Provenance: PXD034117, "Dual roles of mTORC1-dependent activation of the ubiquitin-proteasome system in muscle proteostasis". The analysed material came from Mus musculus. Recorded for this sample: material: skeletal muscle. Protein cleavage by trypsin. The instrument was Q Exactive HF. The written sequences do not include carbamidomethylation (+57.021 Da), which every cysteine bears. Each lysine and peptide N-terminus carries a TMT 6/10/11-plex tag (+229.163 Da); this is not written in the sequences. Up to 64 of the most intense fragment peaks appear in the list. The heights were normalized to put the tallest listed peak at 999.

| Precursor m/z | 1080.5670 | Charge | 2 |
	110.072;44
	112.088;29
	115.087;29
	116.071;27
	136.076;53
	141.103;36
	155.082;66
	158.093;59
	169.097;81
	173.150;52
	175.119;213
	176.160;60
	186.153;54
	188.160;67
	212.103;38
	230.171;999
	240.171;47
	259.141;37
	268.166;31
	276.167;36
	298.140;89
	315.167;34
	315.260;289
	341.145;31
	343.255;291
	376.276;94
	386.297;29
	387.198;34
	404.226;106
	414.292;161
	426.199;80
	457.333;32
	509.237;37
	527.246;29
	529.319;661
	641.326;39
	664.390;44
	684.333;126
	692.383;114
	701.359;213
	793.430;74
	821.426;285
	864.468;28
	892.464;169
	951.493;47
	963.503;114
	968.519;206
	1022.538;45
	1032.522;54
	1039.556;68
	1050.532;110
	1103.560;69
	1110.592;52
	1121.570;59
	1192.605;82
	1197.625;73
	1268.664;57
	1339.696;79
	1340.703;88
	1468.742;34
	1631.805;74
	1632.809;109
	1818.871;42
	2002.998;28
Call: IADYEAASAAPGIPAEQTR, 99%
Mods: only the fixed ones
Chemical formula: C91[13C]4H151N24[15N]O32
Mass error: +6.2 ppm
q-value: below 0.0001
Measured neutral mass: 2159.119 Da
Residues whose order the peaks leave open: P11-I13, P14-E16
Explained peaks:
mz,ion
112.09,imm R-NH3
136.08,imm Y
141.10,internal AP-CO
155.08,internal PG
158.09,y1-NH3
169.10,internal AP
175.12,y1
230.17,tag ion
259.14,y2-NH3
268.17,internal PGI
276.17,y2
298.14,internal PAE
315.26,a1
343.26,b1
386.30,a2
387.20,y3-NH3
404.23,y3
414.29,b2
426.20,internal PAEQ
527.25,internal PAEQT
529.32,b3
664.39,a4
684.33,y6-NH3
692.38,b4
701.36,y6
793.43,a5
821.43,b5
864.47,a6
892.46,b6
951.49,y9-NH3
963.50,b7
968.52,y9
1022.54,a8
1032.52,b8-H2O
1039.56,y10
1050.53,b8
1103.56,b9-H2O
1110.59,y11
1121.57,b9
1192.61,b10
1197.63,y12
1268.66,y13
1339.70,y14
1340.70,y14 13C
1468.74,y15
1631.81,y16
1632.81,y16 13C